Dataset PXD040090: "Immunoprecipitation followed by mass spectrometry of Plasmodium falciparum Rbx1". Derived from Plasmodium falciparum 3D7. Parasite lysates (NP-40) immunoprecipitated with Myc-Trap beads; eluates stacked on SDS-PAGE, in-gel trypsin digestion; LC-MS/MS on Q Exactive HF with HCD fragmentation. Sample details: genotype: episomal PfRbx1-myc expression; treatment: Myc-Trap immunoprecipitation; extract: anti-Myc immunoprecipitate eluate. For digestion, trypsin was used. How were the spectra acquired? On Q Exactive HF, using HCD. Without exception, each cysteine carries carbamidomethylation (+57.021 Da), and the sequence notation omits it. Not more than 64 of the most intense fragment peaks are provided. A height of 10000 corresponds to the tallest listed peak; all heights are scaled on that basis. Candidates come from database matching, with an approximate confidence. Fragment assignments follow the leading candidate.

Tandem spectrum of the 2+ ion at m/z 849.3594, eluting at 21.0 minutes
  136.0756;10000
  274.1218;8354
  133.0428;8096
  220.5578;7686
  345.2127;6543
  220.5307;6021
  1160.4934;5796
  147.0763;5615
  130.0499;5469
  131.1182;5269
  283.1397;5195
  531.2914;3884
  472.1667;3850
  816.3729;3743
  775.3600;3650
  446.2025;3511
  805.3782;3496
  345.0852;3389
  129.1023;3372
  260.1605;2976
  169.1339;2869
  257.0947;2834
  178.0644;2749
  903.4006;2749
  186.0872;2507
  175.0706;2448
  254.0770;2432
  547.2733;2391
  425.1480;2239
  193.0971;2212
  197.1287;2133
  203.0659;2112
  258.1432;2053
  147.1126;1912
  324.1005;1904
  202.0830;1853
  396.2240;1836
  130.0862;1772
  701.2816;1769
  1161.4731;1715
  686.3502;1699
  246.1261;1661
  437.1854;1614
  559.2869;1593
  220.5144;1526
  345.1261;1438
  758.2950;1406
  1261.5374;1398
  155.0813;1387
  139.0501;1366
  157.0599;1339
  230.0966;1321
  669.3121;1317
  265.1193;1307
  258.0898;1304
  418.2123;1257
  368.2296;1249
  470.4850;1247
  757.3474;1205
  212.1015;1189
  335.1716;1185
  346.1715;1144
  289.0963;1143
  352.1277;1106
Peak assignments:
- y1-H2O, 129.1023
- y1-NH3, 130.0862
- immonium C(cam), 133.0428
- immonium Y, 136.0756
- y1, 147.1126
- a2, 246.1261
- b2, 274.1218
- y3, 345.2127
- int CYT, 425.1480
- b3, 437.1854
- int PGDSD, 472.1667
- y5, 547.2733
- y8, 816.3729
- y9, 903.4006
- y11, 1160.4934
- y12, 1261.5374
ID: ICYTPCSPGDSDPTK
Est. probability: 0.99
Alternative assignments: none found
PTMs: only the fixed ones; Formula: C70H108N18O27S2; Theoretical neutral mass: 1696.7073 Da; Error: -1.8 ppm; Bonds covered: 8 of 14; Protein: Vacuolar protein sorting-associated protein 4 (PF3D7_1457500, Q8IKQ5); Protein positions: 351-365; Observed mass: 1696.704 Da; Order not shown by the fragments: I1-C2, P5-C6, P8-D10, S11-D12, P13-T14